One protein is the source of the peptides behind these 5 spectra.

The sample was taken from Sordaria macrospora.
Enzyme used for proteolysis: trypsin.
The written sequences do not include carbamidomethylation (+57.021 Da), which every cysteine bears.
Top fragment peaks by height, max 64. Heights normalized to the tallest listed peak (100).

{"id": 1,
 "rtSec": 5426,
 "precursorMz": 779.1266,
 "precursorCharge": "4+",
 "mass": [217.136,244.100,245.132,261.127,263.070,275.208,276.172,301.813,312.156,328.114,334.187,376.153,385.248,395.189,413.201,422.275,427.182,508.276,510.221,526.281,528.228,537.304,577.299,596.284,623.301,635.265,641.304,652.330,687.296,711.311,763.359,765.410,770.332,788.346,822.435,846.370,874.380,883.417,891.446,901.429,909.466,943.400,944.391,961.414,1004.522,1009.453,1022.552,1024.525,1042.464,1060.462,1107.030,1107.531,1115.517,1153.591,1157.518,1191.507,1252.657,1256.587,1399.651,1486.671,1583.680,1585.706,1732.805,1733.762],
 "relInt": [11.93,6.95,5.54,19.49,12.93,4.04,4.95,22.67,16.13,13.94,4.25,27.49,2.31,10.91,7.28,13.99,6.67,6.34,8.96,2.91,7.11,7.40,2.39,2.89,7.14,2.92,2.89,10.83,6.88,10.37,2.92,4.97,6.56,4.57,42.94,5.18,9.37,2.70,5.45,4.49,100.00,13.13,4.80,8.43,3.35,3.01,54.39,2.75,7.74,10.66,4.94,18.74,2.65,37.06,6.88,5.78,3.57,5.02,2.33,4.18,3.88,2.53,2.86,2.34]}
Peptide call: LM[Oxidation]DPDVTIPVHFDDYSVMLSGLDDFKK
Chance of being right: 99%
Peak assignments: 217.136 int(ML-CO); 245.132 int(ML); 261.127 b2; 263.070 int(M[Oxidation]D); 275.208 y2; 276.172 int(FK); 312.156 b3-CH4SO; 328.114 int(DPD); 334.187 int(PVH); 376.153 b3; 413.201 int(PDVT); 422.275 y3; 427.182 int(DPDV); 537.304 y4; 577.299 y10^2; 596.284 int(PVHFD); 623.301 b6-CH4SO; 652.330 y5; 687.296 b6; 711.311 int(PVHFDD); 765.410 y6; 770.332 b7-H2O; 788.346 b7; 822.435 y7; 883.417 b8-H2O; 901.429 b8; 909.466 y8; 1022.552 y9; 1107.030 y19^2; 1153.591 y10; 1252.657 y11; 1732.805 y15

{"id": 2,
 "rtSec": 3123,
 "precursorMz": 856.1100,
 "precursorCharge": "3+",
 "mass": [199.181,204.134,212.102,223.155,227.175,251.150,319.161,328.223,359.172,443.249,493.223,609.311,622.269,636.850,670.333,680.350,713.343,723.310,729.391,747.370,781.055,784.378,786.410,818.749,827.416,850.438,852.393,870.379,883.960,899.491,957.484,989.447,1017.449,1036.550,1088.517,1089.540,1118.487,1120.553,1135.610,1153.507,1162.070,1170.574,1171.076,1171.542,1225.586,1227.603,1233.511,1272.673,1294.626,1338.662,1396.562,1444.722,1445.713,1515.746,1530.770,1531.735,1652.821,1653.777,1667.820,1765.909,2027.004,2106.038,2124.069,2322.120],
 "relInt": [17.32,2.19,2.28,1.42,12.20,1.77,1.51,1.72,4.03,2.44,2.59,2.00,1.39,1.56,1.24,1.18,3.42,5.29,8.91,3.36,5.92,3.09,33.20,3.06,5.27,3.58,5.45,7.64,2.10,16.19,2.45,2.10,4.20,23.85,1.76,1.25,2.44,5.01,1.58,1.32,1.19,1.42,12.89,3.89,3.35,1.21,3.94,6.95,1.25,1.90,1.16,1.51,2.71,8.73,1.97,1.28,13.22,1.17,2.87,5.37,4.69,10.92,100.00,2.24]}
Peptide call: ILTDPNFLHAGDHVHLGPGVTAER
Chance of being right: 99%
Peak assignments: 199.181 a2; 212.102 int(PN); 223.155 int(LH-CO); 227.175 b2; 251.150 int(LH); 328.223 b3; 359.172 int(PNF); 443.249 b4; 609.311 int(PNFLH); 636.850 y12^2; 680.350 int(PNFLHA); 729.391 y7; 784.378 b7-NH3; 786.410 y8; 850.438 prec-NH3^3; 899.491 y9; 1036.550 y10; 1135.610 y11; 1162.070 y22-NH3^2; 1170.574 y22^2; 1272.673 y12; 1294.626 b12; 1444.722 y14; 1515.746 y15; 1530.770 b14; 1652.821 y16; 1667.820 b15; 1765.909 y17; 2027.004 y19; 2106.038 y20-H2O; 2124.069 y20; 2322.120 y22-H2O

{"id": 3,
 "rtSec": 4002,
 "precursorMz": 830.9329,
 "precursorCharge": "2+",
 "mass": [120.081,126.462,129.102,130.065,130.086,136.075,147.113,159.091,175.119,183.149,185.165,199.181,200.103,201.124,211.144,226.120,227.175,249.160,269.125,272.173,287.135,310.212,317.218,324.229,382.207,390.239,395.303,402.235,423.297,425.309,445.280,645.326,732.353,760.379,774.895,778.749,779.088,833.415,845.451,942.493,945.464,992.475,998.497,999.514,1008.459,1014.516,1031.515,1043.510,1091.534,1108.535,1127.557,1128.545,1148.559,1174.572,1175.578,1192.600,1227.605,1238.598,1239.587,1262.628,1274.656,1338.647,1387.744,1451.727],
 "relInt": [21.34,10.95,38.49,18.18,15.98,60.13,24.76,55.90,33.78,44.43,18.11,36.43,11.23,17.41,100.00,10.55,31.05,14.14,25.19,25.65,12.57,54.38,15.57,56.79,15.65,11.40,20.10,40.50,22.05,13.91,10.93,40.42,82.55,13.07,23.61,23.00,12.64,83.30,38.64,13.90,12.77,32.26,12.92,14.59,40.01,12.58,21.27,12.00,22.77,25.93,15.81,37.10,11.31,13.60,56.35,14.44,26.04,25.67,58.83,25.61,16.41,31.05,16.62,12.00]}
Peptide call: LPLVM[Oxidation]VTMDAEQGIK
Chance of being right: 95%
Peak assignments: 129.102 y1-H2O; 130.086 y1-NH3; 147.113 y1; 183.149 a2; 211.144 b2; 310.212 int(PLV); 317.218 y3; 324.229 b3; 395.303 a4; 423.297 b4; 445.280 y4; 760.379 y7; 992.475 y9; 998.497 b9-H2O; 1091.534 y10; 1174.572 y11-CH4SO
Likely also present: IIYVAHDDNKDKEFELEMTWISGADGPTK, 4+, precursor 831.40. Ions: 227.175 b2; 390.239 b3; 402.235 y4; 732.353 y8; 1031.515 y10

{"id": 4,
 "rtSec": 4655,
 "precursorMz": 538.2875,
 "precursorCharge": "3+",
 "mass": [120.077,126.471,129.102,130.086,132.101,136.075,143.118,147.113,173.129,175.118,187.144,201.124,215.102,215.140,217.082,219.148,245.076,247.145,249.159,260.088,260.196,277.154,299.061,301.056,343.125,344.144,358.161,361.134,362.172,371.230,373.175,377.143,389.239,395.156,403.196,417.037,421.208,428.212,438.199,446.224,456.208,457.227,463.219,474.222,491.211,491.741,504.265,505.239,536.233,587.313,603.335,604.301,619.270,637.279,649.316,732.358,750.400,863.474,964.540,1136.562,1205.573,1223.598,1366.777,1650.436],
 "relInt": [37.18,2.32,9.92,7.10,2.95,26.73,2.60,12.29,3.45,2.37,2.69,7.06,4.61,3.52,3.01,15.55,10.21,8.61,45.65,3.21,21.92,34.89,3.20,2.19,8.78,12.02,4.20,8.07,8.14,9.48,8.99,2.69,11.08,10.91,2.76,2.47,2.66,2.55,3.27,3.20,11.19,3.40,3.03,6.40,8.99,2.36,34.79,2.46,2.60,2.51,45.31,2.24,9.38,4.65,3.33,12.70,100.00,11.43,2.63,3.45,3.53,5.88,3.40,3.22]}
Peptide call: IYISGDTLFVDELK
Chance of being right: 99%
Peak assignments: 129.102 y1-H2O; 130.086 y1-NH3; 136.075 immonium Y; 147.113 y1; 173.129 int(IS-CO); 187.144 int(TL-CO); 201.124 int(IS); 215.102 int(VD); 215.140 int(TL); 217.082 int(DT); 219.148 int(FV-CO); 245.076 int(DE); 247.145 int(FV); 249.159 a2; 260.088 int(SGD); 260.196 y2; 277.154 b2; 344.144 int(VDE); 358.161 int(DEL); 361.134 int(SGDT); 362.172 int(FVD); 371.230 y3-H2O; 389.239 y3; 421.208 int(YISG); 457.227 int(VDEL); 491.211 int(FVDE); 504.265 y4; 603.335 y5; 649.316 b6; 732.358 b7-H2O; 750.400 y6; 863.474 y7; 964.540 y8; 1136.562 y10; 1223.598 y11

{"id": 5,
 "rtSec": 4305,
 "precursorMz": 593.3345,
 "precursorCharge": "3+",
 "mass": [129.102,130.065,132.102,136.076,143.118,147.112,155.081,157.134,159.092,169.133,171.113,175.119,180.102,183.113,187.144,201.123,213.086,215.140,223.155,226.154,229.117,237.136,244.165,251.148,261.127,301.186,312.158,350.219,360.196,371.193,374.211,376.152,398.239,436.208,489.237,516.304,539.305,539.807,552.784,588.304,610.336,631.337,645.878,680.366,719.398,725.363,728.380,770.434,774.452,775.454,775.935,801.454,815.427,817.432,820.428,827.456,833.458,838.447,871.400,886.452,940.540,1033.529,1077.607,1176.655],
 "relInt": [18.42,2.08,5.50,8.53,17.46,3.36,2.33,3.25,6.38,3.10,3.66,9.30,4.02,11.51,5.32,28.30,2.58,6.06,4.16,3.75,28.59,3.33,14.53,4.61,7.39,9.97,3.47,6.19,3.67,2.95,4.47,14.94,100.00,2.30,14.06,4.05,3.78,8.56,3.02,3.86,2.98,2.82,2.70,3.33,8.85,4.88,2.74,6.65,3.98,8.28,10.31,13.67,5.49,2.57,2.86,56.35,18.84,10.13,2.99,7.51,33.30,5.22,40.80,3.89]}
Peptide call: IDLM[Oxidation]LVHLGGTTIPGPK
Chance of being right: 98%
Peak assignments: 129.102 y1-H2O; 143.118 int(LG-CO); 147.112 y1; 155.081 int(PG); 171.113 int(LG); 187.144 int(TI-CO); 201.123 a2; 215.140 int(TI); 223.155 int(HL-CO); 226.154 y2-H2O; 229.117 b2; 237.136 int(VH); 244.165 y2; 251.148 int(HL); 261.127 int(LM[Oxidation]); 301.186 y3; 350.219 int(LVH); 360.196 int(M[Oxidation]LV); 374.211 int(LM[Oxidation]L); 376.152 int(DLM[Oxidation]); 398.239 y4; 489.237 b4; 539.305 y11^2; 770.434 y8; 774.452 b7-CH4SO; 820.428 b7-H2O; 827.456 y9; 838.447 b7; 940.540 y10; 1077.607 y11

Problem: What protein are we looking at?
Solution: Metallo-beta-lactamase domain-containing protein (SMACR_08785, A0A8S8ZPD6).

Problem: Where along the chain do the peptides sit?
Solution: ILTDPNFLHAGDHVHLGPGVTAER (82-105), IYISGDTLFVDELK (245-258), IDLMLVHLGGTTIPGPK (269-285), LPLVMVTMDAEQGIK (286-300), LMDPDVTIPVHFDDYSVMLSGLDDFKK (304-330).

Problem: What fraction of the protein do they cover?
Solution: 97 of its 357 residues (27%).